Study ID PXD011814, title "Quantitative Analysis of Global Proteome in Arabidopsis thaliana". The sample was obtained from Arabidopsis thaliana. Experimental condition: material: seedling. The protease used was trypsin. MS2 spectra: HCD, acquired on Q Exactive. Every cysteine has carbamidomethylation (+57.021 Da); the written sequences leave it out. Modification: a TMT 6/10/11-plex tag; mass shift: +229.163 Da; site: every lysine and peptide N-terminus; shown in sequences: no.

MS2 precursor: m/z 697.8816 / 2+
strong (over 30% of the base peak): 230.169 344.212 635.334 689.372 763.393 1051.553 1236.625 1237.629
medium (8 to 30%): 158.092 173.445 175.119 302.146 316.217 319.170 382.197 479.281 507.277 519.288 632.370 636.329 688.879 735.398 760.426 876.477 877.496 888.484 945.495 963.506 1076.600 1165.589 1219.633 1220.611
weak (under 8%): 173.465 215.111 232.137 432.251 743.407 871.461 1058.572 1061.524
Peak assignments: y1-NH3 (158.092); y1 (175.119); y2-NH3 (215.111); cleaved tag (230.169); y2 (232.137); y3-NH3 (302.146); a1 (316.217); y3 (319.170); b1 (344.212); y4 (432.251); a2 (479.281); b2 (507.277); y5 (519.288); y6 (632.370); b3 (635.334); precursor-H2O^2+ (688.879); precursor-NH3^2+ (689.372); a4 (735.398); y7-NH3 (743.407); y7 (760.426); b4 (763.393); y8-NH3 (871.461); b5 (876.477); y8 (888.484); b6-H2O (945.495); b6 (963.506); y9 (1051.553); b7-H2O (1058.572); b7 (1076.600)
Best candidate: NYQQISLSGR
Assignment confidence: 99%
Mods: only the fixed ones; Formula: C57[13C]4H100N17[15N]O19; Monoisotopic mass: 1393.7517 Da; Precursor error: -2.2 ppm; Bonds covered: 9 of 9